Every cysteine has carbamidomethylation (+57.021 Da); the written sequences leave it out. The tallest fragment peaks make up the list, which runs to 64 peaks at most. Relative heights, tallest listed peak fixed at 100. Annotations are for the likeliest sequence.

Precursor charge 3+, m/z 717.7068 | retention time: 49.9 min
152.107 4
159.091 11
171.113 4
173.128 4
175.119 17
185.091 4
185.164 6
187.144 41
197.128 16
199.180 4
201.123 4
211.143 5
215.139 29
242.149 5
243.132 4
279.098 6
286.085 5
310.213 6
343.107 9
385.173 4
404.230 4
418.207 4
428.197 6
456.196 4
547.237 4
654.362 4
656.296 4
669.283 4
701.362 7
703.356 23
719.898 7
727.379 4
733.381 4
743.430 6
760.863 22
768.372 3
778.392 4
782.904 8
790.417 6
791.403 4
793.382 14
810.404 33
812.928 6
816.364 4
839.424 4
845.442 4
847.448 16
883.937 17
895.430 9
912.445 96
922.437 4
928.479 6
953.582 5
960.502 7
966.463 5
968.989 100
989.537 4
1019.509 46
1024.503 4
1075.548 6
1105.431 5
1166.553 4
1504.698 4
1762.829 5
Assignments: y1 +R (175.119) | y3 +QD (418.207) | y6 +FVE (793.382) | y11²⁺ (703.356) | y12²⁺ +D (760.863) | y13²⁺ +V (810.404) | y14²⁺ +F (883.937) | y15²⁺ +G (912.445) | y16²⁺ +L (968.989) | y17²⁺ +T (1019.509) | b2 +IT (215.139) | b2-H2O (197.128) | b3-H2O (310.213) | a2 (187.144) | internal LG (171.113)
Candidate sequences: {"ITLGFVDLLRDDFVEQDR": "99%"}
Chemical formula: C96H151N25O31; Theoretical neutral mass: 2150.1008 Da; Precursor error: -1.0 ppm; Intensity explained: 65%; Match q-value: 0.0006

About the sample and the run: This sample is of Nicotiana benthamiana origin. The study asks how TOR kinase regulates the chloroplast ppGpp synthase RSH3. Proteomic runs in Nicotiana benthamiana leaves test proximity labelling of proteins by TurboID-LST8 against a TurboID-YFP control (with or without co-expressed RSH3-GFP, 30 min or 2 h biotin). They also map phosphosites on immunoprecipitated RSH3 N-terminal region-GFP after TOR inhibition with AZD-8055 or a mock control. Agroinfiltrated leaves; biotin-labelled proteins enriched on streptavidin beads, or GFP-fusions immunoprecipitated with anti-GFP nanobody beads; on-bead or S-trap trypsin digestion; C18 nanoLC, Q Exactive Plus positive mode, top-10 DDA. Sample conditions: material: leaf; treatment: biotin labelling; time: 30 min; extract: streptavidin enrichment of biotinylated proteins. Enzyme: trypsin. Fragmented using HCD.